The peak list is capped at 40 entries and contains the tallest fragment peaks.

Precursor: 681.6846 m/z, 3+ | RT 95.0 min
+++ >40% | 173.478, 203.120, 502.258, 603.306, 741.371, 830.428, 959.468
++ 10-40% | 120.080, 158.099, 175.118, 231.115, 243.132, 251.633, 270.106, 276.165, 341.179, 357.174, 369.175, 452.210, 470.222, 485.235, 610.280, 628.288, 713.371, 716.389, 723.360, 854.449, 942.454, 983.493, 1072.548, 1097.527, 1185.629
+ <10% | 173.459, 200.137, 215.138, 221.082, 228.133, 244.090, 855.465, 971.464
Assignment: MVPGDVTSALLENLTPETR 0.99
Mods: none
Precursor mass error: -1.7 ppm
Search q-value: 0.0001
Measured neutral mass: 2042.032 Da
Ions assigned:
175.12 y(1) +R
276.17 y(2) +T
502.26 y(4) +PE
251.63 y(4)(2+)
603.31 y(5) +T
716.39 y(6) +L
830.43 y(7) +N
959.47 y(8) +E
1072.55 y(9) +L
1185.63 y(10) +L
231.12 b(2) +MV
485.24 y(4)-NH3
942.45 y(8)-NH3
203.12 a(2)
200.14 internal-NL-CO
215.14 internal-LT
228.13 internal-NL
243.13 internal-LE
244.09 internal-EN
270.11 internal-PGD
357.17 internal-LEN
369.18 internal-VPGD
470.22 internal-PGDVT

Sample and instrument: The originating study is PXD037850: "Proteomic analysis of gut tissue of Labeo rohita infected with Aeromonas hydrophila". Origin (species): Labeo rohita. Sample details: material: intestine tissue; treatment: vehicle (PBS injection); time: 48 hours post infection. Protease for the digest: trypsin. Fragmentation was carried out by HCD, with Orbitrap Fusion as the instrument.